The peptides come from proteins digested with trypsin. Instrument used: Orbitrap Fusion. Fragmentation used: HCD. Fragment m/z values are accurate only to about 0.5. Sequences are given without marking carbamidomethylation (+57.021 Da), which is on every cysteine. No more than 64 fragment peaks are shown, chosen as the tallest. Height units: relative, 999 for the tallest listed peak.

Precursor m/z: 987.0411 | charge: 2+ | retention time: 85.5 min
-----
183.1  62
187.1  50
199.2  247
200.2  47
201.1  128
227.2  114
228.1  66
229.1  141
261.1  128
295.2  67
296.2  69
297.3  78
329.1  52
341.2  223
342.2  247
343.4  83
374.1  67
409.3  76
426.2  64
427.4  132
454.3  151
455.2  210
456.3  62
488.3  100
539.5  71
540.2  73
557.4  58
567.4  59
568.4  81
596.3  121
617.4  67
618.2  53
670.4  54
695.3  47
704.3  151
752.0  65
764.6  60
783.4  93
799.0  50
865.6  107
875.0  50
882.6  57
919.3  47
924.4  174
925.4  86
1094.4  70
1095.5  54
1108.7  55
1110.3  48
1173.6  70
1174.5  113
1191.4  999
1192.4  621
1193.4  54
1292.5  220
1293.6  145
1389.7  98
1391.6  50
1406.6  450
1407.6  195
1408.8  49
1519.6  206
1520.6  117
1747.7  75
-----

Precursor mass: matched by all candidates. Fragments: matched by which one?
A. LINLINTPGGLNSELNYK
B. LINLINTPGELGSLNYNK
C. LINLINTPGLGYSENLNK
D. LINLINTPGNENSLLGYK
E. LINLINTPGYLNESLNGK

Option C, LINLINTPGLGYSENLNK. Number of matched b and y ions: 11 for A, 12 for B, 16 for C, 12 for D and 11 for E.

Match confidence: 0.99
Matched peaks:
m/z 199.2: a2
m/z 227.2: b2
m/z 261.1: y2
m/z 341.2: b3
m/z 374.1: y3
m/z 426.2: a4
m/z 454.3: b4
m/z 488.3: y4
m/z 539.5: a5
m/z 567.4: b5
m/z 596.3: y11²⁺
m/z 617.4: y5
m/z 704.3: y6
m/z 924.4: y8
m/z 925.4: y8 isotope
m/z 1094.4: y10
m/z 1095.5: y10 isotope
m/z 1173.6: y11-H2O
m/z 1174.5: y11-NH3
m/z 1191.4: y11
m/z 1192.4: y11 isotope
m/z 1292.5: y12
m/z 1293.6: y12 isotope
m/z 1389.7: y13-NH3
m/z 1406.6: y13
m/z 1407.6: y13 isotope
m/z 1519.6: y14
m/z 1520.6: y14 isotope